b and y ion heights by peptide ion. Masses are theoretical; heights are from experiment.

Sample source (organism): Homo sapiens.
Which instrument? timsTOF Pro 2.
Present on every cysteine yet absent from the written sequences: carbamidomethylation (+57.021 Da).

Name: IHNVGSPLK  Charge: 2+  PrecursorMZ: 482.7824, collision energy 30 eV
357.25: 66 y3
365.19: 83 b3
501.30: 100 y5
600.37: 71 y6
608.32: 69 b6
714.41: 70 y7
818.45: 51 b8

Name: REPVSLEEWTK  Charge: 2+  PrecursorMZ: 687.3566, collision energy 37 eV
248.16: 50 y2
286.15: 69 b2
434.24: 100 y3
482.27: 69 b4
563.28: 7 y4
682.39: 46 b6
811.43: 53 b7
892.44: 57 y7
940.47: 27 b8
991.51: 8 y8
1126.55: 7 b9
1227.60: 37 b10

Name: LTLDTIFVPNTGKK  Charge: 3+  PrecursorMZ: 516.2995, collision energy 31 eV
215.14: 64 b2
322.69: 48 y6++
332.23: 38 y3
372.22: 55 y7++
433.28: 40 y4
443.25: 34 b4
502.30: 46 y9++
544.30: 17 b5
547.32: 33 y5
644.37: 85 y6
657.38: 53 b6
666.88: 20 y12++
717.40: 52 y13++
743.44: 6 y7
804.45: 100 b7
890.51: 89 y8
1003.59: 85 y9
1104.64: 28 y10
1219.67: 52 y11

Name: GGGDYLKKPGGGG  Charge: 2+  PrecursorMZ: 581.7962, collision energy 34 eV
287.10: 82 b4
450.16: 100 b5
472.25: 96 y6
563.25: 98 b6
600.35: 83 y7
691.34: 47 b7
713.43: 71 y8
819.44: 86 b8
876.49: 48 y9
916.49: 47 b9